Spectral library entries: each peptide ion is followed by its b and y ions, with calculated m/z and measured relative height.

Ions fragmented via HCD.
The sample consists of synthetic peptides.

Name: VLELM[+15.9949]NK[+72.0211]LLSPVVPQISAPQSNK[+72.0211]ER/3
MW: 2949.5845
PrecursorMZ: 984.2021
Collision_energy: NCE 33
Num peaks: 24
175.119 17 y1
213.160 7 b2
342.202 3 b3
455.286 3 b4
458.744 5 b7(2+)
465.736 11 y7(2+)
501.254 3 y8(2+)
602.322 2 b5
705.353 13 y5
713.868 11 y12(2+)
716.365 4 b6
763.402 3 y13(2+)
833.411 3 y6
916.481 16 b7
930.464 100 y7
1001.501 27 y8
1029.565 15 b8
1088.533 67 y9
1142.649 6 b9
1201.617 33 y10
1229.681 10 b10
1329.676 5 y11
1426.729 82 y12
1525.797 3 y13

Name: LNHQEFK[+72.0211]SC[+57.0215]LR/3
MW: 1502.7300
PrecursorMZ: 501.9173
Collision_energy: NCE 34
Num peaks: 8
175.119 100 y1
228.134 7 b2
288.203 46 y2
311.651 4 b5(2+)
365.193 41 b3
493.252 87 b4
622.294 64 b5
769.363 47 b6

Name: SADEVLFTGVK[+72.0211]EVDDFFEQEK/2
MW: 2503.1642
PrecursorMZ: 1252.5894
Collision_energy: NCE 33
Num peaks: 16
147.113 25 y1
159.076 24 b2
274.103 50 b3
276.155 29 y2
403.146 100 b4
502.214 64 b5
533.257 68 y4
615.298 22 b6
680.325 53 y5
827.393 77 y6
942.420 49 y7
1057.447 53 y8
1156.516 33 y9
1285.558 55 y10
1485.674 61 y11
1641.764 42 y13

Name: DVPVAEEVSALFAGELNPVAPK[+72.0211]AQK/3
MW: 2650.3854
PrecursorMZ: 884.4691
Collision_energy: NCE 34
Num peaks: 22
147.113 14 y1
215.103 6 b2
275.171 4 y2
312.155 14 b3
346.208 14 y3
411.224 3 b4
455.771 14 y8(2+)
482.261 6 b5
546.325 3 y4
611.304 4 b6
643.377 100 y5
714.414 43 y6
740.346 6 b7
813.483 12 y7
839.415 7 b8
910.536 91 y8
1024.579 29 y9
1110.568 6 b11
1137.663 7 y10
1153.599 4 b22(2+)
1323.727 9 y12
1394.764 3 y13

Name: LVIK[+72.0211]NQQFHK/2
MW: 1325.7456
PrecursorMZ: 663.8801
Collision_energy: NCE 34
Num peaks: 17
147.113 14 y1
213.160 94 b2
284.172 33 y2
326.244 6 b3
401.204 4 y6(2+)
431.240 25 y3
501.262 26 y7(2+)
526.360 3 b4
557.804 29 y8(2+)
559.299 14 y4
607.338 6 y9(2+)
687.357 14 y5
768.461 2 b6
801.400 91 y6
1001.516 95 y7
1114.600 100 y8
1213.669 5 y9

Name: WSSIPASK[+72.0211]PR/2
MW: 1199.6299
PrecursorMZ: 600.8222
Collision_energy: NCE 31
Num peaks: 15
175.119 37 y1
272.172 6 y2
274.119 12 b2
315.682 1 y5(2+)
361.151 6 b3
364.208 18 y6(2+)
420.751 1 y7(2+)
472.288 3 y3
474.235 2 b4
559.320 3 y4
630.357 4 y5
727.410 100 y6
840.494 4 y7
927.526 11 y8
1014.558 8 y9

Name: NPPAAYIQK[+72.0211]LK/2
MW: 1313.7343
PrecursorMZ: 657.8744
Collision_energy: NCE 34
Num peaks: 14
147.113 20 y1
212.103 20 b2
260.197 12 y2
309.156 8 b3
380.193 6 b4
460.313 20 y3
552.327 22 y9(2+)
588.372 19 y4
600.853 46 y10(2+)
701.456 26 y5
864.519 44 y6
935.556 47 y7
1006.593 39 y8
1103.646 100 y9

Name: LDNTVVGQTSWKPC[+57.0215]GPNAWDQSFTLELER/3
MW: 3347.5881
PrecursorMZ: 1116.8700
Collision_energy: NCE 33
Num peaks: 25
175.119 94 y1
229.118 32 b2
304.162 13 y2
343.161 26 b3
417.246 21 y3
444.209 58 b4
543.277 27 b5
546.288 25 y4
642.346 11 b6
659.372 18 y5
760.420 33 y6
907.488 28 y7
994.520 53 y8
1010.465 42 y17(2+)
1074.513 49 y18(2+)
1122.579 100 y9
1237.606 65 y10
1261.592 15 y21(2+)
1345.619 9 b24(2+)
1354.132 46 y23(2+)
1403.666 60 y24(2+)
1423.685 47 y11
1494.722 23 y12
1705.818 11 y14
1762.839 14 y15